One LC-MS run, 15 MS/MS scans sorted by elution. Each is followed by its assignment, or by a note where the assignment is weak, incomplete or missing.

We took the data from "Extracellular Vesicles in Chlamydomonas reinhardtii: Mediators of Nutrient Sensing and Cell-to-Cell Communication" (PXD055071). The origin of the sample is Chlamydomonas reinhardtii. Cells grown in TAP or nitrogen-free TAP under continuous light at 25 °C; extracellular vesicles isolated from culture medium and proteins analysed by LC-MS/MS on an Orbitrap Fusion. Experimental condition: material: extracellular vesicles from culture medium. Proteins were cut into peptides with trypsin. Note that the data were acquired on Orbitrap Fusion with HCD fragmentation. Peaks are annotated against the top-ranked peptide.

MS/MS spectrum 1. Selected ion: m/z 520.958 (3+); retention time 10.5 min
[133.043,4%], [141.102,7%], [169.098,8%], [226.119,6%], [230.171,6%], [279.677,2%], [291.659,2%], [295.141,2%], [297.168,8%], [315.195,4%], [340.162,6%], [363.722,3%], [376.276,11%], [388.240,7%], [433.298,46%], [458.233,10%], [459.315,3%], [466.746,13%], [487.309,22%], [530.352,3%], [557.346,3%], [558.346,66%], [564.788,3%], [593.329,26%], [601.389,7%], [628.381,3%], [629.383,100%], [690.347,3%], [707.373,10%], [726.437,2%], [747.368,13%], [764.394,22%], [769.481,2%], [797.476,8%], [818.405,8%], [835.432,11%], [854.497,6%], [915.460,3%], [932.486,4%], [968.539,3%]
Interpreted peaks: 133.043 imm(C(cam)), 141.102 internal AP-28, 169.098 internal AP, 226.119 internal PAG, 230.171 tag ion, 297.168 y(3)^2, 340.162 internal PAGN, 376.276 y(1), 388.240 b(2), 433.298 y(2), 458.233 y(7)-17^2, 459.315 a(3), 466.746 y(7)^2, 487.309 b(3), 530.352 a(4), 558.346 b(4), 593.329 y(3), 601.389 a(5), 629.383 b(5), 690.347 y(4)-17, 707.373 y(4), 726.437 b(6), 747.368 y(5)-17, 764.394 y(5), 769.481 a(7), 797.476 b(7), 818.405 y(6)-17, 835.432 y(6), 854.497 b(8), 915.460 y(7)-17, 932.486 y(7), 968.539 b(9)
Putative peptide: [TMT6plex]-SAVAAPAGNC[Carbamidomethyl]GK[TMT6plex]
Probability: 99%

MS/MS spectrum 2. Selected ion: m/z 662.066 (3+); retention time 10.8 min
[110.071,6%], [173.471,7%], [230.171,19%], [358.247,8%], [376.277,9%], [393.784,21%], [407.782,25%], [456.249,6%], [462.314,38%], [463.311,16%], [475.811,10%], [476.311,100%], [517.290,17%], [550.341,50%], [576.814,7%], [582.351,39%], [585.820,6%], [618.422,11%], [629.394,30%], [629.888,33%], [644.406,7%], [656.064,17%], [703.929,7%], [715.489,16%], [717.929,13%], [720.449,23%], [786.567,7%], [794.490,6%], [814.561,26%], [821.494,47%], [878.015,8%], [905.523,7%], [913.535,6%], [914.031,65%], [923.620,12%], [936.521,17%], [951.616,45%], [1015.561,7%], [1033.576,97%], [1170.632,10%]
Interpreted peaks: 110.071 imm(H), 230.171 tag ion, 358.247 b(2)^2, 376.277 y(1), 407.782 b(3)^2, 463.311 y(2), 476.311 b(4)^2, 517.290 y(8)^2, 550.341 y(3), 576.814 y(9)-18^2, 582.351 b(6)^2, 585.820 y(9)^2, 656.064 precursor-18^3, 715.489 b(2), 717.929 b(9)^2, 720.449 y(5), 786.567 a(3), 814.561 b(3), 821.494 y(6), 923.620 a(4), 936.521 y(7), 951.616 b(4), 1015.561 y(8)-18, 1033.576 y(8), 1170.632 y(9)
Putative peptide: [TMT6plex]-K[TMT6plex]QVHPDTGISSK[TMT6plex]
Probability: 99%

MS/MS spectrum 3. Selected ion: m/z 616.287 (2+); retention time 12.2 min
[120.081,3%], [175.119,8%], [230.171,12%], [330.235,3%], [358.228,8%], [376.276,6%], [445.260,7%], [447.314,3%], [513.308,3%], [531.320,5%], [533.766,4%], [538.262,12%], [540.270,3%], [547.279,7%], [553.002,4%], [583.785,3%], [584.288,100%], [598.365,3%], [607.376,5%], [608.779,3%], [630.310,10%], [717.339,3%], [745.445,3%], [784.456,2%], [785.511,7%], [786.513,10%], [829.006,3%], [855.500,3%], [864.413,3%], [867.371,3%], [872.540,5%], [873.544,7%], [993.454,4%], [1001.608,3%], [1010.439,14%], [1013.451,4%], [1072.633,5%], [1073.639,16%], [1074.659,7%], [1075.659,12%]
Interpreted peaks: 120.081 imm(F), 175.119 y(1), 230.171 tag ion, 538.262 y(4), 584.288 precursor-64^2, 630.310 b(4)-64, 717.339 b(5)-64, 864.413 b(6)-64, 867.371 y(7)-64, 993.454 b(7)-64
Putative peptide: [TMT6plex]-AMM[Oxidation]DSFER
Probability: 25%
Also possible: [TMT6plex]-AM[Oxidation]MDSFER (confidence 20%); none of these (confidence 55%)

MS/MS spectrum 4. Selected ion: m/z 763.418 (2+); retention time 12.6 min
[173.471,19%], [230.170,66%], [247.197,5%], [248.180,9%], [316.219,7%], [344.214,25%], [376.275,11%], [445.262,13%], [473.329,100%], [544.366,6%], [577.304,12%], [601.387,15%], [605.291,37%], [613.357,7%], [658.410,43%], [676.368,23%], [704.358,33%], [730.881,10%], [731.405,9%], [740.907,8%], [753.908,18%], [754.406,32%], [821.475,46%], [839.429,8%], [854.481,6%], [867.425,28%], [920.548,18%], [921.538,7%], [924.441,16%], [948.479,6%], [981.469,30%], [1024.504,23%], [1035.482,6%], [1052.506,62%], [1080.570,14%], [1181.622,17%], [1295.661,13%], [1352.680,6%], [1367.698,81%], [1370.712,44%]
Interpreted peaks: 230.170 tag ion, 316.219 a(1), 344.214 b(1), 376.275 y(1), 445.262 b(2), 473.329 y(2), 544.366 y(3), 577.304 a(3), 601.387 y(4), 605.291 b(3), 658.410 y(5), 676.368 a(4), 704.358 b(4), 753.908 precursor-18^2, 754.406 precursor-17^2, 821.475 y(6), 839.429 a(5), 867.425 b(5), 920.548 y(7), 924.441 b(6), 981.469 b(7), 1024.504 a(8), 1035.482 b(8)-17, 1052.506 b(8), 1080.570 y(8), 1181.622 y(9)
Putative peptide: [TMT6plex]-NTC[Carbamidomethyl]VYGGAPK[TMT6plex] isolated at M+1
Probability: 99%

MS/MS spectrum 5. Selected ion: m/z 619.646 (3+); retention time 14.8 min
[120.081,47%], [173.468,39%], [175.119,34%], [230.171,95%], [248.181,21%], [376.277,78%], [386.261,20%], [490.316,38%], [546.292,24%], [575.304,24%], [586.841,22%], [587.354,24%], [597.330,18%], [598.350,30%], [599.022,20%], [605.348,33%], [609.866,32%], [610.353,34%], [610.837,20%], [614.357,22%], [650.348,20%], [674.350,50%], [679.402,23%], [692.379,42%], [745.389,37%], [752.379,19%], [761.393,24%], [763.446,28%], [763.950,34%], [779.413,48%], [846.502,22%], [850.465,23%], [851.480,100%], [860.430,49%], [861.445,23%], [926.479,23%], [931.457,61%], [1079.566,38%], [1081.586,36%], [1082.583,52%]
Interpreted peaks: 120.081 imm(F), 230.171 tag ion, 376.277 y(1), 386.261 b(2), 490.316 y(2), 546.292 b(3), 605.348 y(3), 674.350 b(4), 692.379 y(4), 745.389 b(5), 761.393 y(5)-18, 779.413 y(5), 926.479 y(6), 931.457 b(7)
Putative peptide: [TMT6plex]-GVC[Carbamidomethyl]QAN[Deamidated]AFSSDNK[TMT6plex]
Probability: 90%

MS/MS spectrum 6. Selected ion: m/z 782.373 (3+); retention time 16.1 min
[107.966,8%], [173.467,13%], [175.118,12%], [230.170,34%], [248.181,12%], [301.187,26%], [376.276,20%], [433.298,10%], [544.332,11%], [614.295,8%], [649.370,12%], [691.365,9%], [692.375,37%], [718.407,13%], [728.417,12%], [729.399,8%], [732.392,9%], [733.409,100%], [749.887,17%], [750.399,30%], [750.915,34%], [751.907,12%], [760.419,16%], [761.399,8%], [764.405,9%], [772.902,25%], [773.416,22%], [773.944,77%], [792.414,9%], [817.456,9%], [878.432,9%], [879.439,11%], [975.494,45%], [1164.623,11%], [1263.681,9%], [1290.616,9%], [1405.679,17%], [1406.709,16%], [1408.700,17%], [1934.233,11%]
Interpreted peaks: 175.118 y(1), 230.170 tag ion, 544.332 b(4), 691.365 b(5), 692.375 y(6), 728.417 b(6)-64, 792.414 b(6), 878.432 y(8), 879.439 y(8) iso1, 975.494 y(9)
Putative peptide: [TMT6plex]-GLSGM[Oxidation]TC[Carbamidomethyl]TGEQPGEPIYSGR isolated at M+3
Probability: 90%

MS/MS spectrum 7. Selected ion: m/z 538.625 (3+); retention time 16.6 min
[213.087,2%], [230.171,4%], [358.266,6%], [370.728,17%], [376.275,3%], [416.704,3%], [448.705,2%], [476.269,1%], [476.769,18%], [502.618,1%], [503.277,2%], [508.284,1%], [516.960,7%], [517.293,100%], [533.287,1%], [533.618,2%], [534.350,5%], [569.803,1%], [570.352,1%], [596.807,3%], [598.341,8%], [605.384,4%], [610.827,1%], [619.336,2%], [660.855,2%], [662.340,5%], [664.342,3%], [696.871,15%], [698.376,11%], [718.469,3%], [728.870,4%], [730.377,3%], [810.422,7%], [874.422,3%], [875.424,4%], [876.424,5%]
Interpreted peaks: 230.171 tag ion, 358.266 y(1)-18, 376.275 y(1), 476.269 b(2), 476.769 y(7)^2, 517.293 precursor-64^3, 534.350 y(3), 569.803 y(9)^2, 598.341 b(4)-64, 605.384 y(4), 610.827 y(10)-17^2, 619.336 y(10)^2, 662.340 b(4), 718.469 y(5)
Putative peptide: [TMT6plex]-M[Oxidation]VGEPDIAGTK[TMT6plex] with a sodium ion in place of a proton (+21.982 Da) (unlocalised)
Probability: 90%

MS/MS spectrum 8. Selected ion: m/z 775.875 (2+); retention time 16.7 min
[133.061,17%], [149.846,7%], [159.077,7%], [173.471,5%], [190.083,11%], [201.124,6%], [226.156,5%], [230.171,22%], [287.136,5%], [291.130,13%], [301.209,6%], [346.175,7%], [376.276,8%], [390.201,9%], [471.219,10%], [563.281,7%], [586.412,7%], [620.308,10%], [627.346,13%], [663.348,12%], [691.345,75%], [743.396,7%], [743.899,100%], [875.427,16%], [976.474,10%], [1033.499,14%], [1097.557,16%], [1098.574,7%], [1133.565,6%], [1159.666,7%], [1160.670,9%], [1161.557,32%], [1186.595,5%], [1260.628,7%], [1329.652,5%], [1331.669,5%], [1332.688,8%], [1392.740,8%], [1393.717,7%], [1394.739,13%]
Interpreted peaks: 133.061 y(1), 159.077 internal TG, 190.083 y(2), 201.124 internal VT, 230.171 tag ion, 287.136 internal TGQ, 291.130 y(3), 390.201 y(4), 471.219 internal PSTGQ, 563.281 b(2), 620.308 b(3), 627.346 b(4)-64, 663.348 a(4), 691.345 b(4), 875.427 b(6), 976.474 b(7), 1033.499 b(8), 1097.557 b(9)-64, 1133.565 a(9), 1161.557 b(9), 1260.628 b(10)
Putative peptide: [TMT6plex]-WM[Oxidation]GAPSTGQVTGN
Probability: 60%
Also possible: [TMT6plex]-W[Oxidation]MGAPSTGQVTGN (confidence 40%)

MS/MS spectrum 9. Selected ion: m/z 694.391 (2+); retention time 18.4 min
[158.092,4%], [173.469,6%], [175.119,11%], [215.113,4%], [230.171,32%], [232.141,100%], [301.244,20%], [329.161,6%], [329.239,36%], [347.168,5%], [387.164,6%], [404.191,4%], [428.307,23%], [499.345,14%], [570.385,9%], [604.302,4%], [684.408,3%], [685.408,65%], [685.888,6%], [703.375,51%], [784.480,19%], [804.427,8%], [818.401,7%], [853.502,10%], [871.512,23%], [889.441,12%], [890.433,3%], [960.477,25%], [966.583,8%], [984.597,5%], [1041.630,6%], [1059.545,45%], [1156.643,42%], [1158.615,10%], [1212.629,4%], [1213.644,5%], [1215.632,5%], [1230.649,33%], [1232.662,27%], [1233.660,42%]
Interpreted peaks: 158.092 y(1)-17, 175.119 y(1), 215.113 y(2)-17, 230.171 tag ion, 232.141 y(2), 301.244 a(1), 329.239 b(1), 347.168 y(3), 387.164 y(4)-17, 404.191 y(4), 428.307 b(2), 499.345 b(3), 570.385 b(4), 604.302 y(6), 685.408 b(5), 703.375 y(7), 784.480 b(6), 818.401 y(8), 853.502 b(7)-18, 871.512 b(7), 889.441 y(9), 960.477 y(10), 966.583 b(8)-18, 984.597 b(8), 1059.545 y(11), 1156.643 b(10)
Putative peptide: [TMT6plex]-VVAADVSIGN[Deamidated]GR
Probability: 99%

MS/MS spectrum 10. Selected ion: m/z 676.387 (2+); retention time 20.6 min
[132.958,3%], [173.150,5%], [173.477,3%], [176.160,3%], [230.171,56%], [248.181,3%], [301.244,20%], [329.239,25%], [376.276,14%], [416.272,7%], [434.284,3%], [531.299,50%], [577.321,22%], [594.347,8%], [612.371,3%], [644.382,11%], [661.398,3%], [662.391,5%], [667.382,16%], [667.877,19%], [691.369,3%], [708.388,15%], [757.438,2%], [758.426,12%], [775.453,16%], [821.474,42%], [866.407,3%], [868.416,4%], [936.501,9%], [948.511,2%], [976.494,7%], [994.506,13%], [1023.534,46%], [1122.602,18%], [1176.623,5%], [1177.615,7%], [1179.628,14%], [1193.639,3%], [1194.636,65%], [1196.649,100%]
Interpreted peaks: 230.171 tag ion, 301.244 a(1), 329.239 b(1), 376.276 y(1), 416.272 b(2), 531.299 b(3), 577.321 y(2)-17, 594.347 y(2), 644.382 b(4), 667.382 precursor-18^2, 667.877 precursor-17^2, 691.369 y(3)-17, 708.388 y(3), 758.426 b(5), 821.474 y(4), 936.501 y(5), 976.494 b(6), 1023.534 y(6)
Putative peptide: [TMT6plex]-VSDLNW[Dioxidation]K[TMT6plex]
Probability: 90%

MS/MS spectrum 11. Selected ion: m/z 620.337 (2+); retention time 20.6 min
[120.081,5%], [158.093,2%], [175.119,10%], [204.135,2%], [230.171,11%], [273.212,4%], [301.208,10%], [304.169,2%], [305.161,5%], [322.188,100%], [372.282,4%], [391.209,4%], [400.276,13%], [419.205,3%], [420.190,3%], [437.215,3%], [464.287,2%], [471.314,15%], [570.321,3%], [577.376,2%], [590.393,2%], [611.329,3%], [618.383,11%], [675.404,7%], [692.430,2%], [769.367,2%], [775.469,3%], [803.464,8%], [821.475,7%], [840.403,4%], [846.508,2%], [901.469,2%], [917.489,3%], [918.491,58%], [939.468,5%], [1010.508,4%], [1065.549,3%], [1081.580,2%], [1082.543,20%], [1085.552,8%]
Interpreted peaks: 120.081 imm(F), 158.093 y(1)-17, 175.119 y(1), 230.171 tag ion, 273.212 a(1), 301.208 b(1), 305.161 y(2)-17, 322.188 y(2), 372.282 a(2), 400.276 b(2), 419.205 y(3)-18, 420.190 y(3)-17, 437.215 y(3), 471.314 b(3), 611.329 precursor-18^2, 618.383 b(4), 675.404 b(5), 769.367 y(6), 775.469 a(6), 803.464 b(6), 840.403 y(7), 901.469 b(7)-17, 918.491 b(7), 939.468 y(8), 1065.549 b(8)
Putative peptide: [TMT6plex]-AVAFGQN[Deamidated]FR
Probability: 99%

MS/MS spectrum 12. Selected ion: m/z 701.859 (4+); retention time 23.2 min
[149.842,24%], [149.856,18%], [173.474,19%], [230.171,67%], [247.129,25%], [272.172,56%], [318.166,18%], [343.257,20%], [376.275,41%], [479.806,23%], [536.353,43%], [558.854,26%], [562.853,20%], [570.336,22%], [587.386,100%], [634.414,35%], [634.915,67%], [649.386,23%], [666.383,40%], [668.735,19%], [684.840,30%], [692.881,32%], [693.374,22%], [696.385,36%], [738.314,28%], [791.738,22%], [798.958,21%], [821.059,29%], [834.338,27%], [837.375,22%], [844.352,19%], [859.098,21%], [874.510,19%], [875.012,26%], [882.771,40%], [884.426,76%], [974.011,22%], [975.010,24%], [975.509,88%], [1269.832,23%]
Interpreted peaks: 230.171 tag ion, 272.172 y(2), 343.257 b(1), 558.854 b(5)^2, 738.314 y(12)^2, 798.958 b(9)-17^2, 821.059 y(18)^3, 834.338 y(7), 844.352 y(14)^2
Putative peptide: [TMT6plex]-LWMVK[TMT6plex]PDREPC[Carbamidomethyl]VGC[Carbamidomethyl]GQC[Carbamidomethyl]PR isolated at M+1
Probability: 45%
Also possible: none of these (confidence 55%)

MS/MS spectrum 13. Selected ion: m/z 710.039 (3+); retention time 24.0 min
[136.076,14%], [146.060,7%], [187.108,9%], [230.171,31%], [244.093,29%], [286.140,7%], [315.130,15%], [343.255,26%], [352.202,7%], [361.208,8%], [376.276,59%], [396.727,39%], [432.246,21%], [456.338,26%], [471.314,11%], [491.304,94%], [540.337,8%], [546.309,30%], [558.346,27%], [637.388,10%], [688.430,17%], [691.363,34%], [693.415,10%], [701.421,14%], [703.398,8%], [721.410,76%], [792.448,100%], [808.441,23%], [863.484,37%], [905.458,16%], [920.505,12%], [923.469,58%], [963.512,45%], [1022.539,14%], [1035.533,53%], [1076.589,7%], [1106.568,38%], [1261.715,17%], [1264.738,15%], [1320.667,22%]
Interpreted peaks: 136.076 imm(Y), 230.171 tag ion, 244.093 internal AGD, 286.140 internal DAV, 315.130 internal AAGD, 343.255 b(1), 376.276 y(1), 471.314 b(3), 491.304 y(2), 540.337 b(4)-18, 558.346 b(4), 691.363 y(3)-18, 693.415 a(5), 703.398 b(5)-18, 721.410 b(5), 792.448 b(6), 808.441 y(4), 863.484 b(7), 905.458 y(5)-18, 920.505 b(8), 923.469 y(5), 1022.539 y(6), 1035.533 b(9), 1106.568 b(10), 1320.667 b(12)
Putative peptide: [TMT6plex]-LGASYAAGDAVDVW[Dioxidation]DK[TMT6plex]
Probability: 90%

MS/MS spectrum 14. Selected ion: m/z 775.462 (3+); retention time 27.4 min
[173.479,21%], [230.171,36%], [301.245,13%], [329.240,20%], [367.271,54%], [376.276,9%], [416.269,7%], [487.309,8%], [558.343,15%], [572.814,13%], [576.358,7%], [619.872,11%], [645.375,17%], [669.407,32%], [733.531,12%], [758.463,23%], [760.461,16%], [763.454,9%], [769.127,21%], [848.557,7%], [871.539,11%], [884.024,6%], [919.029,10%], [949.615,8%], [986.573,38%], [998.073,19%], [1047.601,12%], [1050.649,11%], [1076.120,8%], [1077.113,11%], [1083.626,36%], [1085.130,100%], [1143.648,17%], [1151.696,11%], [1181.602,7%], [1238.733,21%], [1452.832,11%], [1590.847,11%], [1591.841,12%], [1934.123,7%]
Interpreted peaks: 230.171 tag ion, 301.245 a(1), 329.240 b(1), 367.271 y(2)^2, 376.276 y(1), 416.269 b(2), 487.309 b(3), 558.343 b(4), 576.358 y(6)^2, 619.872 y(7)^2, 645.375 b(5), 669.407 y(8)^2, 733.531 y(2), 758.463 b(6), 769.127 precursor-18^3, 848.557 y(3), 871.539 b(7), 919.029 y(13)^2, 949.615 y(4), 986.573 b(8), 998.073 y(15)^2, 1050.649 y(5), 1151.696 y(6), 1238.733 y(7), 1452.832 y(9), 1590.847 b(14), 1591.841 b(14) iso1
Putative peptide: [TMT6plex]-VSAASLLDVSTTTDK[TMT6plex]K[TMT6plex] isolated at M+1
Probability: 99%

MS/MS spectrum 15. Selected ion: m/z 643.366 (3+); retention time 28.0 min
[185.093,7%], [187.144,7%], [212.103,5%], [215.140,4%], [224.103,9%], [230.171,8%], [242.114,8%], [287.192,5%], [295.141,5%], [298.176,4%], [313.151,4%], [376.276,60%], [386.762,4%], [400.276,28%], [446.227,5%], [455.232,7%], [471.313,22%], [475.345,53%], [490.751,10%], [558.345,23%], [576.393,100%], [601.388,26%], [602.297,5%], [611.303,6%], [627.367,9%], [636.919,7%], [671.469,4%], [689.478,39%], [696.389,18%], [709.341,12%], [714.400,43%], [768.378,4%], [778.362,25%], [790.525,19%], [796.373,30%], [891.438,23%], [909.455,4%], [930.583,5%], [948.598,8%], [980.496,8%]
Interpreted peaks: 187.144 internal TL-28, 215.140 internal TL, 230.171 tag ion, 287.192 b(1), 376.276 y(1), 386.762 y(5)-18^2, 400.276 b(2), 471.313 b(3), 475.345 y(2), 558.345 b(4), 576.393 y(3), 671.469 y(4)-18, 689.478 y(4), 709.341 b(5), 768.378 a(6), 778.362 b(6)-18, 790.525 y(5), 796.373 b(6), 891.438 b(7)-18, 909.455 b(7), 930.583 y(7)-18, 948.598 y(7), 980.496 b(8)
Putative peptide: [TMT6plex]-GLASC[Trioxidation]SLAGTTLTVK[TMT6plex]
Probability: 90%